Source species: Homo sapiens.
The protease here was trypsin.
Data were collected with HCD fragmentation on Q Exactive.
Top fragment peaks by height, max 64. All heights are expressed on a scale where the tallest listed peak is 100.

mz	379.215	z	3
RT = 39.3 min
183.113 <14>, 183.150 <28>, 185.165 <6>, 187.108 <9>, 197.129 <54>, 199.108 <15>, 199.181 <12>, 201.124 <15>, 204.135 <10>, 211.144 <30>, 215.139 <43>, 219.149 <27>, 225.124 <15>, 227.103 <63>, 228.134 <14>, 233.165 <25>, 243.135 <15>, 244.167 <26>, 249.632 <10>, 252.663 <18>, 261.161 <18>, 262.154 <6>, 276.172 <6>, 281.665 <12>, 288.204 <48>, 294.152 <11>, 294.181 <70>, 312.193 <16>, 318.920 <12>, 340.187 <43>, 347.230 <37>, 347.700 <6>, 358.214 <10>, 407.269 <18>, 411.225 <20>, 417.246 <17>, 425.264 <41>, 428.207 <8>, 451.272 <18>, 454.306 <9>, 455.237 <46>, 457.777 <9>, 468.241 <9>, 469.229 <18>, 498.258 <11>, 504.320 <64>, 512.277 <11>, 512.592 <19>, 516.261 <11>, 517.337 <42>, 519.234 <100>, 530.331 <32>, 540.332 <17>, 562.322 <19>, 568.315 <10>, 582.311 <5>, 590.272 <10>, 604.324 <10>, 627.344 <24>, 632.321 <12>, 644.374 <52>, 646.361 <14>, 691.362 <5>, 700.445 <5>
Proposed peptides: {"M[+15.9949]RTNLPIFK": "95%"}
Mods: oxidation on M1
Chemical formula: C51H86N14O13S
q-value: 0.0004
Species: Homo sapiens
Observed mass: 1134.623 Da
Identified fragments: 204.135 -> y3++, 252.663 -> y4++, 276.172 -> y2-H2O, 294.181 -> y2, 358.214 -> internal-PIF, 407.269 -> y3, 455.237 -> b4-CH4SO, 504.320 -> y4, 519.234 -> b4, 568.315 -> p++, 604.324 -> a5, 632.321 -> b5